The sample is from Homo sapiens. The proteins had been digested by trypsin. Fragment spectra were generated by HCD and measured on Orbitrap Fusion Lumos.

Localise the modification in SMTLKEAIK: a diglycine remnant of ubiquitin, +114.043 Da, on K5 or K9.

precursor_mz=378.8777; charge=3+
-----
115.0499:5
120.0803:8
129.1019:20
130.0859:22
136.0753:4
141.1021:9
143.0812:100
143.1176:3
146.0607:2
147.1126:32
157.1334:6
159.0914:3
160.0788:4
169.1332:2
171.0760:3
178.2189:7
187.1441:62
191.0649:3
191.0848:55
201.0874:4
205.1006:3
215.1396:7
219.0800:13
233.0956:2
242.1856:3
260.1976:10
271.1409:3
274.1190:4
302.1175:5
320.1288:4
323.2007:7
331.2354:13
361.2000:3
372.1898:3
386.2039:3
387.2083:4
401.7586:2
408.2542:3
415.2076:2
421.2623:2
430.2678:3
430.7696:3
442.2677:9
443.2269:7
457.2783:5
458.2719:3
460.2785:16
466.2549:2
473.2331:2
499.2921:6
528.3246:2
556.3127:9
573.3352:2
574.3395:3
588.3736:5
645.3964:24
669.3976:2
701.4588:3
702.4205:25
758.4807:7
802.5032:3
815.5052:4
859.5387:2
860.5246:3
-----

It is on K5, making the peptide SMTLK(gg)EAIK. y1 at 147.1126, y3 at 331.2354 and y4 at 460.2785 can be explained by K5 but not by K9.

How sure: 0.99
Matched peaks:
  147.1126 y1
  260.1976 y2
  331.2354 y3
  460.2785 y4
  702.4205 y5
  815.5052 y6
  408.2542 y6++
  219.0800 b2
  320.1288 b3
  129.1019 y1-H2O
  130.0859 y1-NH3
  242.1856 y2-H2O
  442.2677 y4-H2O
  302.1175 b3-H2O
  191.0848 a2
  443.2269 internal-K(gg)EA
  457.2783 internal-TLK(gg)
  556.3127 internal-LK(gg)EA